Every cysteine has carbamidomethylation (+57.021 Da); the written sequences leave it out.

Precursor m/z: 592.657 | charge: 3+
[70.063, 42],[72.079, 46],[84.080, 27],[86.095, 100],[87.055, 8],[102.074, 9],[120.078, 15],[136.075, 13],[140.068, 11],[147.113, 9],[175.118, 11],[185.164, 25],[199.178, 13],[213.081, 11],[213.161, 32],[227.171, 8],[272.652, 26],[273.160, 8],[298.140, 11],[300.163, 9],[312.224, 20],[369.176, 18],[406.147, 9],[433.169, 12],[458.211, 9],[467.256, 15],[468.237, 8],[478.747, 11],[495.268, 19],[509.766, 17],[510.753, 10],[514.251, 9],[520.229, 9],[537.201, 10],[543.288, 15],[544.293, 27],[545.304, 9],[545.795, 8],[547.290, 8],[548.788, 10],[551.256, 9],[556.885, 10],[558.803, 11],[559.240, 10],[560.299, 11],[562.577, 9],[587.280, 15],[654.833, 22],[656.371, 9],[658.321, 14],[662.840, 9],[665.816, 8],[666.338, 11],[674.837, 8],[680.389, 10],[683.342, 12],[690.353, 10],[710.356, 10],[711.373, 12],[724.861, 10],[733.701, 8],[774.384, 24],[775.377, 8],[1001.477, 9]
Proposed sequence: unknown
Measured neutral mass: 1774.949 Da

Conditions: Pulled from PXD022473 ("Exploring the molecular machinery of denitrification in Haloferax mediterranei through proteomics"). Taxonomy: Haloferax mediterranei ATCC 33500. The sample: strain: R-4 (ATCC 33500); material: membrane fraction (detergent micelles); genotype: wild type; treatment: anaerobic with 50 mM nitrate (denitrifying); time: 6 days anaerobic incubation; medium: 20% salt water with 0.5% yeast extract; extract: Triton X-100 solubilised membrane proteins; method: reversed-phase peptide LC, positive ESI QTOF, Auto MS/MS. Digestion: trypsin. Fragmentation mode: CID.